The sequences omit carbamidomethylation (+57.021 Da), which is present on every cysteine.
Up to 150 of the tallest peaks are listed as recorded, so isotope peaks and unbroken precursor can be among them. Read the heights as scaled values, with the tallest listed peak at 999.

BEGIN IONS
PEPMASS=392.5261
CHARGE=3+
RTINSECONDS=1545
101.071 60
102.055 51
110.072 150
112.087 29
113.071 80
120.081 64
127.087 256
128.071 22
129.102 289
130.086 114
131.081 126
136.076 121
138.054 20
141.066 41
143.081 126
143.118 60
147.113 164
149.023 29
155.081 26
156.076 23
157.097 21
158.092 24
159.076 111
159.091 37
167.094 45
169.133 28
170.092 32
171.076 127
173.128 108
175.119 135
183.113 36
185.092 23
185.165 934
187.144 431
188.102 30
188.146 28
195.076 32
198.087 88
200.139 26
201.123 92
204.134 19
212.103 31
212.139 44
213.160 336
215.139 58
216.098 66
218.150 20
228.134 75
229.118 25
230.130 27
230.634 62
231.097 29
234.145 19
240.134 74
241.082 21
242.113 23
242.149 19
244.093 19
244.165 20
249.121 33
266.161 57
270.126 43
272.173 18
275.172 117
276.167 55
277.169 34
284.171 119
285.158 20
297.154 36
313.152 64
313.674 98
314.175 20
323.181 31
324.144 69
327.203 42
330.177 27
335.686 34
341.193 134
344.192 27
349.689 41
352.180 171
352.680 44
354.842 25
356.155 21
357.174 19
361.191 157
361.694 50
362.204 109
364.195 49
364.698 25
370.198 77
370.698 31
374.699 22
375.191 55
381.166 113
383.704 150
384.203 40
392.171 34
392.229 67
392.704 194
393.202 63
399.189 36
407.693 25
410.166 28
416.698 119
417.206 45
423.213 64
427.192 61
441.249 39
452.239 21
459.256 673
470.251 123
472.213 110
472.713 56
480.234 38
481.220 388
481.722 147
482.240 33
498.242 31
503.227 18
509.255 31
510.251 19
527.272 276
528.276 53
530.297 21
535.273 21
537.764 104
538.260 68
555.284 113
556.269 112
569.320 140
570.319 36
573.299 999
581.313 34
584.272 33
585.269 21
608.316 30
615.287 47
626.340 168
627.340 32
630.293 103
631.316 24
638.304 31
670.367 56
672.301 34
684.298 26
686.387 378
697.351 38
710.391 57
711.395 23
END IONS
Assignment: TLEEAGDRER
Confidence: fairly confident, 90%
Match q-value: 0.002; Organism: Mus musculus; Residues whose order the peaks leave open: A5-D7, R8-E9
Matched peaks:
  175.119 y1
  230.634 y3(2+)
  352.180 y6(2+)
  416.698 y7(2+)
  481.220 y8(2+)
  537.764 y9(2+)
  215.139 b2
  158.092 y1-17
  615.287 y5-17
  407.693 y7-18(2+)
  472.213 y8-18(2+)
  187.144 a2
  102.055 immonium E
  112.087 immonium R-17
  188.146 a2 isotope
  352.680 y6(2+) isotope
  472.713 y8-18(2+) isotope
  481.722 y8(2+) isotope
  538.260 y9(2+) isotope
Probable second peptide in the scan: VLNPSGAK, 2+, precursor 393.23. Ions: y1 147.113, b2 213.160, y2 218.150, y3 275.172, b3 327.203, y4 362.204, y5 459.256, y6 573.299, y7 686.387

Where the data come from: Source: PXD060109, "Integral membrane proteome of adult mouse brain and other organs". Origin (species): Mus musculus. Experimental condition: genotype: wild type; material: bladder; extract: integral membrane fraction (carbonate-extracted); time: adult. The protease here was trypsin.